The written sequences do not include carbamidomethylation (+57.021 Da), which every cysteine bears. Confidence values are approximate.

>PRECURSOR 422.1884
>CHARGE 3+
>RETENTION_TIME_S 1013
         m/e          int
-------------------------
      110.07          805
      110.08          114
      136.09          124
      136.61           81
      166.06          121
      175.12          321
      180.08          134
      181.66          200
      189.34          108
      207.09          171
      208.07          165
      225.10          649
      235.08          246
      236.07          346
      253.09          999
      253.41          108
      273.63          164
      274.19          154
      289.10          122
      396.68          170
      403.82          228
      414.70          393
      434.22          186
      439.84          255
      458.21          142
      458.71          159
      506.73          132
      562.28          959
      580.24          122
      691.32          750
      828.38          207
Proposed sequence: DHPSHEGACVR, secure, 99%
Elemental formula: C50H77N19O18S
Backbone bonds with an ion: 8 of 10
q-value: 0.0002
Taxon: Mycobacterium tuberculosis
Neutral mass: 1263.543 Da
Ion assignments: 253.09 [b2], 562.28 [y5], 110.07 [immonium H], 691.32 [y6], 225.10 [a2], 414.70 [y7(2+)], 175.12 [y1], 235.08 [b2-H2O], 828.38 [y7], 434.22 [y3], 458.71 [y8(2+) isotope], 274.19 [y2], 458.21 [y8(2+)], 506.73 [y9(2+)], 289.10 [internal GAC]

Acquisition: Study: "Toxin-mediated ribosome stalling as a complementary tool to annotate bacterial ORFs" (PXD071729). The sample under study is from Mycobacterium tuberculosis H37Rv. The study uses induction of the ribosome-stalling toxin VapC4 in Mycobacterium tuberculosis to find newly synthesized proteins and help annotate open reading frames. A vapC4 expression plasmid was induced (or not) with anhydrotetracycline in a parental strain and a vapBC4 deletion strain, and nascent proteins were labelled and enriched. The proteins underwent trypsin digestion. Instrument | Orbitrap Eclipse.